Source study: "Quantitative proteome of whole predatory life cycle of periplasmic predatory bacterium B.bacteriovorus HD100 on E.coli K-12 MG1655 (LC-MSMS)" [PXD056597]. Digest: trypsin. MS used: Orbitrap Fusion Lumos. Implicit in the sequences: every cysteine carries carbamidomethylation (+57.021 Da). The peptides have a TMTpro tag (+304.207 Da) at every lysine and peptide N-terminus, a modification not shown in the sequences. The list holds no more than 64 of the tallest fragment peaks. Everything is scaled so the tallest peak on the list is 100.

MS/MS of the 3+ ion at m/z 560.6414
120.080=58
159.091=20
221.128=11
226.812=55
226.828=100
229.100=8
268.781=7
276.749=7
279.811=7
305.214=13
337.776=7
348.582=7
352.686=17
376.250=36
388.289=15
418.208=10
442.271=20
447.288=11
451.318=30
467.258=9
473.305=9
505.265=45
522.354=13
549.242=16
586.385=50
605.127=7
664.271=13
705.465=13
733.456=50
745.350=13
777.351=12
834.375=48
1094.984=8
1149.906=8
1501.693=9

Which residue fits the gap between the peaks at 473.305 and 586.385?
The gap comes to 113.080. The residue that fits is leucine or isoleucine (L/I), residue mass 113.084.

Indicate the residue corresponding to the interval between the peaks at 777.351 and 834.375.
They sit 57.024 apart, and that matches glycine (G) (residue mass 57.021).

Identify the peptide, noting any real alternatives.
APLFIGIDMEGGR
Assignment confidence: 99%

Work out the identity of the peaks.
immonium F (120.08), tag ion (305.21), b(1)+ (376.25), y(4)+ (418.21), b(2)+ (473.31), y(5)+ (549.24), b(3)+ (586.39), y(6)+ (664.27), a(4)+ (705.47), b(4)+ (733.46), y(7)+ (777.35), y(8)+ (834.38)

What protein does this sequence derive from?
beta-N-acetylhexosaminidase (bglX2, Q6MRE1), residues 67 to 79.

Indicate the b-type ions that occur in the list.
b1, b2, b3 and b4.

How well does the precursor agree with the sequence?
Expected m/z 560.6418; deviation -0.8 ppm.